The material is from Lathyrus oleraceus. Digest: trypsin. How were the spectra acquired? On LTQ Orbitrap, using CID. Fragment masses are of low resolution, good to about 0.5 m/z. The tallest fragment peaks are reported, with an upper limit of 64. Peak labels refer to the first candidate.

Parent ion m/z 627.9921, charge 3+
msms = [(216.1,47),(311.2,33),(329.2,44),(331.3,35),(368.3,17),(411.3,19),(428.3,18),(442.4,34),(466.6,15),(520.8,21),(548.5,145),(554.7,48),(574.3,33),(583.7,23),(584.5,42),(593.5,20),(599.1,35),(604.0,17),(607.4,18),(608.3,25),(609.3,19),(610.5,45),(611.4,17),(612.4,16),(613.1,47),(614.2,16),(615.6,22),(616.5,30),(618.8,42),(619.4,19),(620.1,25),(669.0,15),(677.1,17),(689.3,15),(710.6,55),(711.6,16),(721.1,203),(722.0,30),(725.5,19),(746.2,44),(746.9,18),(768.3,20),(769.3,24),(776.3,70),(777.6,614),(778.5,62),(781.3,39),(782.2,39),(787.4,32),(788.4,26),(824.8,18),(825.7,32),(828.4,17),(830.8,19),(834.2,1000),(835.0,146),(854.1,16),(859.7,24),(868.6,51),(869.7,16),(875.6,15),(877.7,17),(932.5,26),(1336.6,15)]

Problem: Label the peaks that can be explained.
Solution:
331.3  y3 +LAK
574.3  y5 +KD
548.5  y9(2+)
613.1  y10(2+) +E
721.1  y12(2+) +SE
777.6  y13(2+) +L
834.2  y14(2+) +I
216.1  b2 +SK
329.2  b3 +I
442.4  b4 +L
787.4  b7 +SEE
776.3  b13(2+)
868.6  b15(2+) +LA

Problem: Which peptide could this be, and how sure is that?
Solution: SKILSEEYGWDKDLAK, 99%

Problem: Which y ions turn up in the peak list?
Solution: y3, y5, y9, y10, y12, y13 and y14.

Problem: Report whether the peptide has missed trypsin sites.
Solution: 2 (after K2 and K12).

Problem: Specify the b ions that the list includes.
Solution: b2, b3, b4, b7, b13 and b15.

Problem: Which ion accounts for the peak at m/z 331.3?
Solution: The peak at m/z 331.3 is the ion y3, which here means the last 3 residues (LAK), charge 1+.